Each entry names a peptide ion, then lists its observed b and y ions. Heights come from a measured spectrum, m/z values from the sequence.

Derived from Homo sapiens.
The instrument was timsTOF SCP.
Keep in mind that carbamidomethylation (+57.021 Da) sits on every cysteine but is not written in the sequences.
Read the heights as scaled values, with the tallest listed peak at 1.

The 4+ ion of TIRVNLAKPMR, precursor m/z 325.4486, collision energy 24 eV
306.159,0.737 y2
403.212,1.000 y3
497.314,0.938 b9++
531.307,0.675 y4
584.352,0.488 b5
602.344,0.862 y5

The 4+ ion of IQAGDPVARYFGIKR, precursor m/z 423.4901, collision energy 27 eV
303.214,0.162 y2
392.229,0.816 y6++
473.319,0.404 y4
505.798,0.581 y8++
555.333,0.890 y9++
603.859,1.000 y10++
620.388,0.066 y5
689.883,0.676 y12++

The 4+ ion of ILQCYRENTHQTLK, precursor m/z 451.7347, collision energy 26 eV
227.175,0.384 b2
260.197,0.245 y2
313.685,0.596 y5++
361.245,0.920 y3
421.230,0.841 y7++
482.239,0.729 b7++
489.303,0.238 y4
626.362,0.397 y5
645.333,0.437 y10++
658.314,0.404 b10++
725.349,0.662 y11++
727.410,0.397 y6
772.867,0.265 b12++
789.378,1.000 y12++
841.453,0.238 y7
970.495,0.271 y8

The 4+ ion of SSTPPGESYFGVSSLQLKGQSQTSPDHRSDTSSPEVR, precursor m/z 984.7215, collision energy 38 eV
274.187,0.312 y2
276.119,0.453 b3
373.172,0.305 b4
403.230,0.477 y3
500.283,0.297 y4
527.246,0.602 b6
635.810,0.453 y11++
656.289,0.281 b7
674.347,0.164 y6
741.850,1.000 y13++
743.321,0.070 b8
775.394,0.367 y7
890.421,0.078 y8
1035.975,0.711 y19++
1053.452,0.414 b10
1100.023,0.531 y20++

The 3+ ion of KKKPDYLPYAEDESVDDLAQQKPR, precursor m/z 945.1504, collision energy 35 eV
257.197,0.432 b2
272.172,0.394 y2
385.292,1.000 b3
400.267,0.341 y3
420.756,0.651 y7++
485.790,0.674 b8++
528.325,0.356 y4
585.317,0.599 y10++
628.833,0.273 y11++
656.384,0.591 y5
693.355,0.470 y12++
724.875,0.265 b12++
727.421,0.576 y6
760.435,0.242 b6
789.396,0.614 b13++
840.505,0.780 y7
850.908,0.318 y15++
873.519,0.159 b7
882.446,0.409 b15++
955.532,0.174 y8
980.966,0.151 y17++
1070.559,0.295 y9
1281.640,0.311 b22++
1500.729,0.356 y13

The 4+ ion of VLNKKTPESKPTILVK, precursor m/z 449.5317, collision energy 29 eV
246.181,0.221 y2
327.203,0.039 b3
335.729,0.295 y6++
359.265,0.364 y3
399.776,0.283 y7++
455.298,0.186 b4
472.349,0.229 y4
499.287,0.279 b9++
507.813,0.411 y9++
556.340,0.209 y10++
563.335,0.035 b10++
573.397,0.186 y5
583.393,0.039 b5
611.861,0.217 b11++
670.450,1.000 y6
670.911,0.159 y12++
684.440,0.260 b6
734.958,0.155 y13++
775.469,0.078 b14++
798.545,0.140 y7
848.522,0.256 y15++
885.577,0.074 y8
1014.619,0.097 y9
1111.672,0.109 y10

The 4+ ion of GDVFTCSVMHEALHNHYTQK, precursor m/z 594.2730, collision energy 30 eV
275.171,1.000 y2
376.219,0.505 y3
419.193,0.483 b4
464.225,0.439 y7++
520.240,0.681 b5
539.282,0.791 y4
676.341,0.659 y5
689.337,0.406 y11++
790.384,0.341 y6
804.391,0.758 y13++
847.907,0.494 y14++
927.443,0.527 y7
927.922,0.780 y15++
1240.607,0.209 y10

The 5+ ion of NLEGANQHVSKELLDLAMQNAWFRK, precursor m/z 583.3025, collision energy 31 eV
228.134,0.518 b2
303.214,0.694 y2
318.684,0.529 y4++
354.203,0.741 y5++
414.198,0.529 b4
450.282,0.859 y3
475.254,1.000 y7++
540.774,0.776 y8++
576.293,0.894 y9++
636.362,0.329 y4
690.348,0.694 y11++
707.399,0.518 y5
746.890,0.929 y12++
821.442,0.529 y6
867.953,0.412 y14++
881.460,0.435 b16++
949.500,0.482 y7
963.464,0.706 b9
1080.541,0.635 y8

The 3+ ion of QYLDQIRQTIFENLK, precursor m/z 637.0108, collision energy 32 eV
260.197,0.854 y2
292.129,0.528 b2
374.240,0.382 y3
405.213,0.652 b3
503.282,1.000 y4
574.825,0.506 y9++
631.367,0.764 y10++
650.351,0.573 y5
695.396,0.562 y11++
752.910,0.888 y12++
763.435,0.438 y6
768.396,0.775 b12++
809.452,0.596 y13++
825.418,0.562 b13++
881.960,0.584 b14++
890.983,0.112 y14++